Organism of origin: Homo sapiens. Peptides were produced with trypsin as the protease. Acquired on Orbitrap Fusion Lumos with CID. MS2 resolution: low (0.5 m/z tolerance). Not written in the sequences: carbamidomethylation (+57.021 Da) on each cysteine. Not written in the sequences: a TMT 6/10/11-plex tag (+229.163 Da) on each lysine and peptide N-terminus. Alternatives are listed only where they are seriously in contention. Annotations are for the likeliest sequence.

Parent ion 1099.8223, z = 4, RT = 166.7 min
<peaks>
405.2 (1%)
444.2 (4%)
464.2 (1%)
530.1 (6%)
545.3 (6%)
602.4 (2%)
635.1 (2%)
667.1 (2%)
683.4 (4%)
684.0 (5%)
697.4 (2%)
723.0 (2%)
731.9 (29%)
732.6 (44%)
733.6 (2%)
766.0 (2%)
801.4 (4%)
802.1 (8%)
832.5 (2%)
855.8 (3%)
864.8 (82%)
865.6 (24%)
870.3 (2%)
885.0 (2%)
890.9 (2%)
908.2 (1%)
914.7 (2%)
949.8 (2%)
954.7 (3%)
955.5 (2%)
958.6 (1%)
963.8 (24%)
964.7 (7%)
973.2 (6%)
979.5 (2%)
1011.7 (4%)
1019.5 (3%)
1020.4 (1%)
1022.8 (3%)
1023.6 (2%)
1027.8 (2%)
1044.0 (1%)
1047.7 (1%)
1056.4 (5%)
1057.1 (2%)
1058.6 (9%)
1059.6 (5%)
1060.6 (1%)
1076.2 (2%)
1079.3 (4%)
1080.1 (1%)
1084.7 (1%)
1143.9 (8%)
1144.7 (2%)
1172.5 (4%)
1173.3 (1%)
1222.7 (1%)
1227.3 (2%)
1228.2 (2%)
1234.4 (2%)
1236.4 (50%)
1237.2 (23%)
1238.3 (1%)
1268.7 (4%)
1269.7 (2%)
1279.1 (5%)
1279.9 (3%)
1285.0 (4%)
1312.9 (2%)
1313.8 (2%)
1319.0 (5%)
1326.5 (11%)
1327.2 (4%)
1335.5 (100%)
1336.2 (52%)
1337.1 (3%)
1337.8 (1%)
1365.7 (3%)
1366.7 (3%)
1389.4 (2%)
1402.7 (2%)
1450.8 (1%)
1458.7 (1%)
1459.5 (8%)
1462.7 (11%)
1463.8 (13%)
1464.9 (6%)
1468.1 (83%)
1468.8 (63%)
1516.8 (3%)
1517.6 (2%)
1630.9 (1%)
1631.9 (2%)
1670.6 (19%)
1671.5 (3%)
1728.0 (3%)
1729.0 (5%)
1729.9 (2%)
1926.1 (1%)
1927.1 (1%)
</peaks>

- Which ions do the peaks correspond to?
  y4 = 444.2, y5 = 545.3, y7 = 832.5, y9 = 1058.6, y9^2 = 530.1, y11 = 1268.7, y12 = 1365.7, y12^2 = 683.4, y13 = 1462.7, y13^2 = 731.9, y16 = 1728.0, y16^2 = 864.8, y18^2 = 963.8, y20^2 = 1056.4, b4 = 697.4, b9^2 = 602.4, b12^2 = 766.0, b13^2 = 801.4, b17^2 = 1022.8, b18^2 = 1079.3, b19^2 = 1143.9, b21^2 = 1236.4, b23^2 = 1335.5, b26^2 = 1468.1, b23-18^2 = 1326.5, y9+i = 1059.6, y11+i = 1269.7

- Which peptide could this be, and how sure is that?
  QPLEPGPVREPTAPESELEGQPTPPAPPPLPETWTPTAR
Estimated confidence: almost certain
Close rivals: none

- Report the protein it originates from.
  Protein capicua homolog (CIC, Q96RK0), residues 2115 to 2153.